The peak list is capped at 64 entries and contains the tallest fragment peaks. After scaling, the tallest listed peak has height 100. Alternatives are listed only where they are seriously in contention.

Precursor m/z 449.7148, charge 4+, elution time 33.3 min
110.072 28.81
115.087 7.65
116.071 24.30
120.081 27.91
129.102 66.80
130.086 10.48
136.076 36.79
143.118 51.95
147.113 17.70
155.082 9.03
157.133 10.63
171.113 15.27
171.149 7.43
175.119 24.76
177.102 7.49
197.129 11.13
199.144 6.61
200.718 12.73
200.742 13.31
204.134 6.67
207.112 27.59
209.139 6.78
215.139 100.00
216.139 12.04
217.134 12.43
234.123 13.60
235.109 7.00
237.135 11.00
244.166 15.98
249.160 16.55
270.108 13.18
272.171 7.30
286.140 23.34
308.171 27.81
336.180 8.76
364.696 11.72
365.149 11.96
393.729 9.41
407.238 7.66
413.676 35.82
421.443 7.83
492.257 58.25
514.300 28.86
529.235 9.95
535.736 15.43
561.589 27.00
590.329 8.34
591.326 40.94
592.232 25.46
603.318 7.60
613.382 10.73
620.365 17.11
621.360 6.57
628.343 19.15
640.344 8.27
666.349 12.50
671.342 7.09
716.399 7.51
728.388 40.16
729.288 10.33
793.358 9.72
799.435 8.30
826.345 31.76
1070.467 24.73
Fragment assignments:
175.119 y1
272.171 y2
592.232 y4
729.288 y5
365.149 y5++
826.345 y6
413.676 y6++
1070.467 y8
535.736 y8++
793.358 y13++
529.235 y13+++
561.589 y14+++
421.443 y14++++
270.108 int(PGD)
110.072 H immonium
120.081 F immonium
Sequence: IPGDQSKPFPHC(+57.02)C(+57.02)PR - high
Elemental formula: C77H118N24O22S2; Theoretical neutral mass: 1794.8294 Da; Mass error: +0.4 ppm; Intensity explained: 26%; Source protein: TFIIS N-terminal domain-containing protein (GEV33_012848, A0A8J6H9L9); Position in protein: 387-401; Precursor neutral mass: 1794.830 Da; Order not fixed by the main ion series: G3-K7, P8-F9

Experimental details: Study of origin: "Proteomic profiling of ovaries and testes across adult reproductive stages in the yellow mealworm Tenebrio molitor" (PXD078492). Sample species: Tenebrio molitor. The sample: material: ovary; time: 1 days post-eclosion. Cleaved with trypsin. Measured on Q Exactive HF (HCD).